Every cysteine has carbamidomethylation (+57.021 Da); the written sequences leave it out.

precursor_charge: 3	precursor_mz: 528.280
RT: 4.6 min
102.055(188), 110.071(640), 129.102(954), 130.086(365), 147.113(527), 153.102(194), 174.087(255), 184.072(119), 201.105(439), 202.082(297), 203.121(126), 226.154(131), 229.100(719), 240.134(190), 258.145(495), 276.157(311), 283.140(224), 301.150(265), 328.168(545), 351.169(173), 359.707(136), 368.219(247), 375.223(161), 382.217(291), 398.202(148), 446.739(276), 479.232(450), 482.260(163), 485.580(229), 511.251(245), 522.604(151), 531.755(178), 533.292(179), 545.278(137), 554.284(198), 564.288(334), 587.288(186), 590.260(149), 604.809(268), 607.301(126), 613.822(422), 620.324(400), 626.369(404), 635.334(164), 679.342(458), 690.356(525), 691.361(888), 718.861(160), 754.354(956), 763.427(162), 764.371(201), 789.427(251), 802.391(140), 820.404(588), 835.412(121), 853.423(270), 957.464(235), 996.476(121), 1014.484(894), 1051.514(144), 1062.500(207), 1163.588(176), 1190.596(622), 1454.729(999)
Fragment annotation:
y1	147.11
y2	276.16
y3	375.22
y5	533.29
y6	620.32
y7	691.36
y8	820.40
y9	957.46
y9^2	479.23
y10	1014.48
y11^2	564.29
y12^2	613.82
y13^2	679.34
y14	1454.73
y14^3	485.58
b2	226.15
b6	626.37
b7	763.43
b7^2	382.22
b8^2	446.74
b9^2	482.26
b11^2	554.28
b12^2	604.81
b14^2	718.86
y1-H2O	129.10
y1-NH3	130.09
y2-H2O	258.15
y8-H2O	802.39
y10-H2O	996.48
b11-H2O^2	545.28
b12-H2O	1190.60
precursor-NH3^3	522.60
int(PM-CO)	201.11
int(PM)	229.10
int(PMV)	328.17
int(PMVLGH)	635.33
immonium E	102.06
immonium H	110.07
ID: KPMVLGHEASGTVEK, probability 0.99
PTMs: none; Calculated mass: 1581.8185 Da; Precursor neutral mass: 1581.818 Da

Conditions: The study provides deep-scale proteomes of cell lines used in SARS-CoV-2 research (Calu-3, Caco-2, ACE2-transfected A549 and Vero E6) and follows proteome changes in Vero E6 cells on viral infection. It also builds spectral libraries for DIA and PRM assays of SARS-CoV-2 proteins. Proteins were cut into peptides with trypsin. Which instrument? Orbitrap Fusion Lumos.